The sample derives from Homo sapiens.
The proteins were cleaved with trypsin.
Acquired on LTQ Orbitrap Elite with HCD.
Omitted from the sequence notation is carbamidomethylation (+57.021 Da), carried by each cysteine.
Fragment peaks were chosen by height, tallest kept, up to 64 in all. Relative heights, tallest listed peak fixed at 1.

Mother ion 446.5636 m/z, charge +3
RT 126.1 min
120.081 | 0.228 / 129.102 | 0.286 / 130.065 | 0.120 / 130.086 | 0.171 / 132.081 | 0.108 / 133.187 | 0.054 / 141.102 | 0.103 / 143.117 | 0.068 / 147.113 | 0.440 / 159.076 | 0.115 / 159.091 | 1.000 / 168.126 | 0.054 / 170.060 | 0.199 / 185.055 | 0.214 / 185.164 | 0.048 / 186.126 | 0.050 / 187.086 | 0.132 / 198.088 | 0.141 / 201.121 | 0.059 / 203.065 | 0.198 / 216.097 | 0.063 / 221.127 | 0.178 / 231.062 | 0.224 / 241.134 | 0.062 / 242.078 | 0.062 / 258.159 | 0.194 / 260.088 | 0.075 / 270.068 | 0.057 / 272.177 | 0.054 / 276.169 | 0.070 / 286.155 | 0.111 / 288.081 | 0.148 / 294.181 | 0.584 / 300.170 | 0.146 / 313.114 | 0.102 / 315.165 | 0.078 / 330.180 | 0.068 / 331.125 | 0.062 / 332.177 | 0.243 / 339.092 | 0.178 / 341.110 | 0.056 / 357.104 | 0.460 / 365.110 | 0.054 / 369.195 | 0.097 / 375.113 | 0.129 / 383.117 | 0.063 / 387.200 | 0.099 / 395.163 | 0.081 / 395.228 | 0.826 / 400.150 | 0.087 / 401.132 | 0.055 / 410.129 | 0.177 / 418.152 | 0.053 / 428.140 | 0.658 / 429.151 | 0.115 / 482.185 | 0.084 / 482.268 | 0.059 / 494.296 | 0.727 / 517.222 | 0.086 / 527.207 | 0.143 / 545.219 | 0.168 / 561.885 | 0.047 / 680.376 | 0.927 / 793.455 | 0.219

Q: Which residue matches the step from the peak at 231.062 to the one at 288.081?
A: Gap of 57.019 observed, consistent with residue mass 57.021 for glycine (G).

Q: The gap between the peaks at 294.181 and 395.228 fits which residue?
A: The two peaks differ by 101.047; this matches threonine (T), residue mass 101.048.

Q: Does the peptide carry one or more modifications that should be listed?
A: None to report.

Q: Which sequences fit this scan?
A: DDGSAVIWVTFK
Certainty: firm, 99%

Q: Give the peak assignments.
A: y1 = 147.113, y2 = 294.181, y3 = 395.228, y4 = 494.296, y5 = 680.376, y6 = 793.455, b2 = 231.062, b3 = 288.081, b4 = 375.113, b6 = 545.219, y1-H2O = 129.102, y1-NH3 = 130.086, y2-H2O = 276.169, y5-NH3++ = 332.177, b3-H2O = 270.068, b4-H2O = 357.104, b5-H2O = 428.140, b6-H2O = 527.207, a2 = 203.065, a3 = 260.088, a6 = 517.222, internal SA = 159.076, internal GSA-H2O = 198.088, internal VT = 201.121, internal GSA = 216.097, internal WV-CO = 258.159, internal IW-CO = 272.177, internal WV = 286.155, internal IW = 300.170, internal GSAV = 315.165, internal DGSA = 331.125, internal WVT = 387.200, F immonium = 120.081, W immonium = 159.091